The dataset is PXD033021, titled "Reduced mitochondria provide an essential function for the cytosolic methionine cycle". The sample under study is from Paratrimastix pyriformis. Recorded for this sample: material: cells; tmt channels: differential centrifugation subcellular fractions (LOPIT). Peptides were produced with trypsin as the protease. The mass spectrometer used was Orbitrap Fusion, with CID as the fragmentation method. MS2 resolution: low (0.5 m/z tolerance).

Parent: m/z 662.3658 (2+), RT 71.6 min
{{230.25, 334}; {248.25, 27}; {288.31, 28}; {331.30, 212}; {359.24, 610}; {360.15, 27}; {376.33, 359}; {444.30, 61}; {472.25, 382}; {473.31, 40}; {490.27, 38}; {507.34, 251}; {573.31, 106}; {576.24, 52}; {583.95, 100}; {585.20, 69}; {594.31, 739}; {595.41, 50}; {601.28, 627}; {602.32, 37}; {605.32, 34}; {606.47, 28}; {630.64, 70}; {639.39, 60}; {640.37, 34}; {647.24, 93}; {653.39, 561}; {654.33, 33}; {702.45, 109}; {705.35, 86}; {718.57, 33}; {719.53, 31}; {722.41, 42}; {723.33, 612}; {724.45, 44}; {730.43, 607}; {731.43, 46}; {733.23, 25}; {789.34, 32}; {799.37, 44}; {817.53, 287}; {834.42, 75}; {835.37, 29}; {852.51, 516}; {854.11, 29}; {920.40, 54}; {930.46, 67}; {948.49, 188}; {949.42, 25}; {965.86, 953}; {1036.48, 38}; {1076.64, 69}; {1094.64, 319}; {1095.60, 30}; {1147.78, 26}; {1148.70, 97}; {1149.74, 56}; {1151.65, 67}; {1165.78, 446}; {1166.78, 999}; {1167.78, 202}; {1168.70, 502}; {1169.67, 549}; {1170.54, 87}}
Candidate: [+229.1629]-ELEESMK[+229.1629], 99%
Mass error: +1.0 ppm | Intensity explained: 62% | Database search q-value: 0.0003 | From protein: Transmembrane protein (PAPYR_2455, A0ABQ8UPB5) | Protein positions: 99-105 | Protein's organism: Paratrimastix pyriformis | Residues the ladder does not order: none
Peaks accounted for: 376.33 -> y1 | 507.34 -> y2 | 594.31 -> y3 | 723.33 -> y4 | 852.51 -> y5 | 965.86 -> y6 | 359.24 -> b1 | 472.25 -> b2 | 601.28 -> b3 | 730.43 -> b4 | 817.53 -> b5 | 948.49 -> b6 | 490.27 -> y2-NH3 | 705.35 -> y4-H2O | 834.42 -> y5-H2O | 799.37 -> b5-H2O | 930.46 -> b6-H2O | 331.30 -> a1 | 444.30 -> a2 | 573.31 -> a3 | 702.45 -> a4 | 653.39 -> precursor-H2O^2+ | 360.15 -> b1 13C | 473.31 -> b2 13C | 595.41 -> y3 13C | 602.32 -> b3 13C | 724.45 -> y4 13C | 731.43 -> b4 13C | 949.42 -> b6 13C